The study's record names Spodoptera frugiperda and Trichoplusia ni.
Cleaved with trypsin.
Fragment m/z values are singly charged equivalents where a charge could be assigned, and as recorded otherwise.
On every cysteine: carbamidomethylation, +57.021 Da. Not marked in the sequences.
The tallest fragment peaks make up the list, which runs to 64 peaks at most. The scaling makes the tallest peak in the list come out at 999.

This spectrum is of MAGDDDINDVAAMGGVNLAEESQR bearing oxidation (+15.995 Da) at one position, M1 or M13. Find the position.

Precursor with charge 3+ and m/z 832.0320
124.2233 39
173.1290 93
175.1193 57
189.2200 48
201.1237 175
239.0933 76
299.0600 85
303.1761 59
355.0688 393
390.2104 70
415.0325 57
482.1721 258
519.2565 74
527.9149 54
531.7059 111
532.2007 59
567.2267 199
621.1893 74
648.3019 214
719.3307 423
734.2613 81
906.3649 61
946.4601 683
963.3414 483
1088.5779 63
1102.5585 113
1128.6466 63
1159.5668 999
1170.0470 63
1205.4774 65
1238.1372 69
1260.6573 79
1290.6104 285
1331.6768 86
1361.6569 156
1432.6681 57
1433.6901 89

The site is M1, and the peptide is written M[+15.9949]AGDDDINDVAAMGGVNLAEESQR. The site that agrees with b9 at 963.3414, y12 at 1290.6104 and y13 at 1361.6569 is M1 and not M13.

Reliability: firm
Peak annotations:
175.1193 y1
303.1761 y2
390.2104 y3
519.2565 y4
621.1893 b6
648.3019 y5
719.3307 y6
734.2613 b7
946.4601 y8
963.3414 b9
1102.5585 y10
1159.5668 y11
1290.6104 y12
1361.6569 y13
1432.6681 y14